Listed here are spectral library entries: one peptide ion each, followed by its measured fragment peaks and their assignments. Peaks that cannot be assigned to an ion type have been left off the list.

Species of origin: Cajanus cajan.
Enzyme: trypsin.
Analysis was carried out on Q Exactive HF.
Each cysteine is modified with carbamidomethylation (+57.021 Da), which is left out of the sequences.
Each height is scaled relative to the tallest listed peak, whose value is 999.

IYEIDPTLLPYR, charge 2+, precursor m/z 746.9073
136.076/235 (Imm-Y); 175.119/35 (y1); 197.129/33 (TL-18 internal); 199.108/14 (PT internal); 215.139/25 (TL internal); 225.123/18 (EI-18 internal); 243.134/13 (EI internal); 249.160/328 (a2); 265.118/48 (YE-28 internal); 277.155/189 (b2)
293.113/101 (YE internal); 294.181/22 (PTL-18 internal); 312.192/23 (PTL internal); 314.134/13 (DPT internal); 378.202/12 (a3); 406.198/116 (b3); 418.209/64 (y3-17); 425.276/18 (PTLL internal); 435.235/119 (y3); 521.226/21 (YEID internal)
548.319/53 (y4); 661.405/35 (y5); 762.451/30 (y6); 841.488/34 (y7-18); 859.504/999 (y7); 974.532/149 (y8); 1087.614/94 (y9); 1198.644/29 (y10-18); 1216.656/131 (y10); 1379.715/30 (y11)
Confidence: 0.99

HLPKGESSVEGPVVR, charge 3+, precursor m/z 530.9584
158.092/46 (y1-17); 159.077/49 (GE-28 internal); 175.119/360 (y1); 187.072/98 (GE internal); 223.156/725 (a2); 226.155/218 (PK internal); 235.658/45 (y4^2); 251.150/795 (b2); 257.161/101 (y2-17); 274.188/160 (y2)
331.684/47 (b6^2); 373.256/103 (y3); 409.713/37 (b8-18^2); 470.309/236 (y4); 510.304/46 (y5-17); 527.330/999 (y5); 586.284/130 (PKGESS internal); 622.334/120 (y12^2); 638.362/143 (y6-18); 639.349/44 (y6-17)
656.372/983 (y6); 662.365/33 (b6); 670.862/129 (y13^2); 755.441/247 (y7); 842.472/191 (y8); 929.502/234 (y9); 1115.571/275 (y11)
Confidence: 0.99